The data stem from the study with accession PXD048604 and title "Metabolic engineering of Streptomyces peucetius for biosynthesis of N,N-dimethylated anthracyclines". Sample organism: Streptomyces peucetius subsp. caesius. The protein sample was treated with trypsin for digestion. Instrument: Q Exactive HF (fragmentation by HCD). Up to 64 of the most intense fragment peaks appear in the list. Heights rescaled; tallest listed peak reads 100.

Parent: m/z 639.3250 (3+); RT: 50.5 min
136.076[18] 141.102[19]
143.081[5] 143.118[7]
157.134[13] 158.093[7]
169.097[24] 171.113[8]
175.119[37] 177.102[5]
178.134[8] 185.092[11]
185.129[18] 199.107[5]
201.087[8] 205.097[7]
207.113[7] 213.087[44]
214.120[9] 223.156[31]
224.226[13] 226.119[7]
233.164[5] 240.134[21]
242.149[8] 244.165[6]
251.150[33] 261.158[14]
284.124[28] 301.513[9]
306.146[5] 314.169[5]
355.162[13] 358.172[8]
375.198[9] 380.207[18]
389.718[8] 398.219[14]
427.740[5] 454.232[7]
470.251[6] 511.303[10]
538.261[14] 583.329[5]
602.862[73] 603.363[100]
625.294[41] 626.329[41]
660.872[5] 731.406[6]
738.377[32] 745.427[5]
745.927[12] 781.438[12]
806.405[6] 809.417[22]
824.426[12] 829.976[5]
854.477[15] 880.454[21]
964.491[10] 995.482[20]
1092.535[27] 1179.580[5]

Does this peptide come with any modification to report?
No reportable modification.

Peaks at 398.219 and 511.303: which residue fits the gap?
That is a gap of 113.084, so it matches leucine or isoleucine (L/I) (residue mass 113.084).

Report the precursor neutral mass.
That works out to 1914.953 Da: (m/z − 1.00728) × 3.

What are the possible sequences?
HIFIDPTPDAALSYAER (prob. 0.99)

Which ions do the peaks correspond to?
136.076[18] [imm. Y] 141.102[19] [?]
143.081[5] [int(AA)] 143.118[7] [?]
157.134[13] [int(AL-28)] 158.093[7] [y1-17]
169.097[24] [?] 171.113[8] [int(PT-28)]
175.119[37] [y1] 177.102[5] [?]
178.134[8] [?] 185.092[11] [int(DP-28)]
185.129[18] [int(AL)] 199.107[5] [int(PT)]
201.087[8] [int(AE)] 205.097[7] [?]
207.113[7] [?] 213.087[44] [int(DP)]
214.120[9] [?] 223.156[31] [a2]
224.226[13] [?] 226.119[7] [?]
233.164[5] [int(IF-28)] 240.134[21] [?]
242.149[8] [?] 244.165[6] [?]
251.150[33] [b2] 261.158[14] [int(IF)]
284.124[28] [int(PDA)] 301.513[9] [?]
306.146[5] [?] 314.169[5] [?]
355.162[13] [int(PDAA)] 358.172[8] [y3-17]
375.198[9] [y3] 380.207[18] [b3-18]
389.718[8] [?] 398.219[14] [b3]
427.740[5] [?] 454.232[7] [?]
470.251[6] [?] 511.303[10] [b4]
538.261[14] [y4] 583.329[5] [?]
602.862[73] [?] 603.363[100] [?]
625.294[41] [y5] 626.329[41] [b5]
660.872[5] [?] 731.406[6] [?]
738.377[32] [y6] 745.427[5] [?]
745.927[12] [?] 781.438[12] [?]
806.405[6] [?] 809.417[22] [y7]
824.426[12] [b7] 829.976[5] [?]
854.477[15] [?] 880.454[21] [y8]
964.491[10] [?] 995.482[20] [y9]
1092.535[27] [y10] 1179.580[5] [?]

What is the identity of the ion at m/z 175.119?
Identity of m/z 175.119: y1 - the last residue (R), charge 1+.